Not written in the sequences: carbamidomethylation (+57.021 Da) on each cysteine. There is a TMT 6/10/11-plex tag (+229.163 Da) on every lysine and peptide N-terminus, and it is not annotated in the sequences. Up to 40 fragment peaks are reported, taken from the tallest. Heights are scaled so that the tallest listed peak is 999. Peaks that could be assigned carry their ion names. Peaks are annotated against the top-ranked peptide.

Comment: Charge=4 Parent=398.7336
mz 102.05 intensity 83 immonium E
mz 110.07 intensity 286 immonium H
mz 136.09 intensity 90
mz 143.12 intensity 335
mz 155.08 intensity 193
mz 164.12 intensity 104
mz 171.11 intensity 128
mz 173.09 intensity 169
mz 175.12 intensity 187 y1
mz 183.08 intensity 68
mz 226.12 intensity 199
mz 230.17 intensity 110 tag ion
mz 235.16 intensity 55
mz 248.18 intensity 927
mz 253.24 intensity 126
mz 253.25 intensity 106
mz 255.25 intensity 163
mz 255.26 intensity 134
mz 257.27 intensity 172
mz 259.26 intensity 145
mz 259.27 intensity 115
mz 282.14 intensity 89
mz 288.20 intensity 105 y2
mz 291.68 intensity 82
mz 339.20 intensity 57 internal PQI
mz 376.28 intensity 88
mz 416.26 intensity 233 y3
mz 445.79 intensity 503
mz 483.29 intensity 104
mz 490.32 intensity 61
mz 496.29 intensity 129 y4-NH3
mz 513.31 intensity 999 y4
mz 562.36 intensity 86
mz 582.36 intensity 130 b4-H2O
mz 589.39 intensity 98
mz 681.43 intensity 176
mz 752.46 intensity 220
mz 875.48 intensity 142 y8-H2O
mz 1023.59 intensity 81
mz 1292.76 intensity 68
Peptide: EAVAVVSGHPQIR
How sure: probable
Other contenders: -
Modifications: only the fixed ones
Molecular formula: C67[13C]4H119N20[15N]O20
Mass error: +0.5 ppm
Share of listed intensity explained: 34%
Backbone bonds with an ion: 4 of 12
Source protein: Vitellogenin (MGAL_10B083961, A0A8B6F3S5)
Protein positions: 1965-1977
Organism: Mytilus galloprovincialis
Neutral mass: 1590.905 Da
Order taken from the database: E1-H9

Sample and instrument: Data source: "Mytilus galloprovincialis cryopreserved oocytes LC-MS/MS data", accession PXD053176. The sample originates from Mytilus galloprovincialis. Sample conditions: material: oocytes; multiplexed conditions: seawater control, DMSO 1.5 M, ethylene glycol 1.5 M, each cryoprotectant with flash freezing or monitored slow freezing; fraction: 4. Enzymatic digestion was performed using trypsin. Tandem mass spectra were obtained on LTQ Orbitrap Elite.